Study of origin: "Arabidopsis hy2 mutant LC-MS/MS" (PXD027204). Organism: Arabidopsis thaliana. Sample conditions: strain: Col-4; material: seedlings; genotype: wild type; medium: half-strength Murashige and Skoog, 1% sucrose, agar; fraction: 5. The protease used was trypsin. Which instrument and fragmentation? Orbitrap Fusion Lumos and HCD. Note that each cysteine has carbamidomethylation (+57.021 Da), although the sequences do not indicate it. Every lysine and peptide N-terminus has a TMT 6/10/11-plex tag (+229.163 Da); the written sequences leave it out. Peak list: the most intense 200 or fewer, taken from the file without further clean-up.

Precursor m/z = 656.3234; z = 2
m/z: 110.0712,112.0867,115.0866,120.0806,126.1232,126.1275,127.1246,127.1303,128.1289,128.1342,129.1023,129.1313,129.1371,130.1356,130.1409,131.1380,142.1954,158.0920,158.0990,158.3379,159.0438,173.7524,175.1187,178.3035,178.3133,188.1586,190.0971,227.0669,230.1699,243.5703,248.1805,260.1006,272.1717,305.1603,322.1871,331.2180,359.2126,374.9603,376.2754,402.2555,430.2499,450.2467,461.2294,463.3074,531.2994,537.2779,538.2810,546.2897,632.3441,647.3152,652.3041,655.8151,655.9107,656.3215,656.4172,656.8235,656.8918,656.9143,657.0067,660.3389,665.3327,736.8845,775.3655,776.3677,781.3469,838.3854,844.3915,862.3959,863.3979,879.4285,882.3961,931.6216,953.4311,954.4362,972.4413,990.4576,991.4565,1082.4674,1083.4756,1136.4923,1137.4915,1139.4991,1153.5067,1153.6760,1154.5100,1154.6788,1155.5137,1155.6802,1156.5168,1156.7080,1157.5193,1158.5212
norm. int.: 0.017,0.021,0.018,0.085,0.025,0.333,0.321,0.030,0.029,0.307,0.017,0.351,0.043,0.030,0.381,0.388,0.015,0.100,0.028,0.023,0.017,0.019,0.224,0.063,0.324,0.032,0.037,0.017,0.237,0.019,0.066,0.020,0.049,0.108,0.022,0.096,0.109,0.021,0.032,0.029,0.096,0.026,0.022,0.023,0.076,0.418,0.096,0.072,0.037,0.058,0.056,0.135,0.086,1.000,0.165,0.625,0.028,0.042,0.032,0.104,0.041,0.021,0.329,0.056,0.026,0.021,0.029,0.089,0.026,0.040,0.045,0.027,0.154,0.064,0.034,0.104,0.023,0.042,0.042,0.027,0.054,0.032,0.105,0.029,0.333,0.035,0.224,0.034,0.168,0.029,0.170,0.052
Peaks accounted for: 175.1187 is y_1 +R, 322.1871 is y_2 +F, 450.2467 is y_3 +Q, 537.2779 is y_4 +S, 652.3041 is y_5 +D, 781.3469 is y_6 +E, 882.3961 is y_7 +T, 953.4311 is y_8 +A, 359.2126 is b_1 +E, 430.2499 is b_2 +A, 531.2994 is b_3 +T, 660.3389 is b_4 +E, 775.3655 is b_5 +D, 862.3959 is b_6 +S, 990.4576 is b_7 +Q, 158.0920 is y_1-NH3, 305.1603 is y_2-NH3, 844.3915 is b_6-H2O, 972.4413 is b_7-H2O, 331.2180 is a_1, 402.2555 is a_2, 632.3441 is a_4, 647.3152 is p-H2O^2, 656.3215 is p^2, 112.0867 is immonium R-NH3, 120.0806 is immonium F, 230.1699 is intact tag, 126.1232 is tag reporter, 126.1275 is tag reporter, 127.1246 is tag reporter, 127.1303 is tag reporter, 128.1289 is tag reporter, 128.1342 is tag reporter, 129.1313 is tag reporter, 129.1371 is tag reporter, 130.1356 is tag reporter, 130.1409 is tag reporter, 131.1380 is tag reporter, 538.2810 is y_4+i, 656.8235 is p^2+i, 776.3677 is b_5+i, 863.3979 is b_6+i, 954.4362 is y_8+i, 991.4565 is b_7+i
Candidate: EATEDSQFR (0.99)
PTMs: only the fixed ones
Calculated monoisotopic mass: 1310.6305 Da
Mass error: +1.3 ppm
Share of listed intensity explained: 70%
Source protein: Vacuolar-sorting protein BRO1 (BRO1, F4HXZ1)
Order not shown by the fragments: none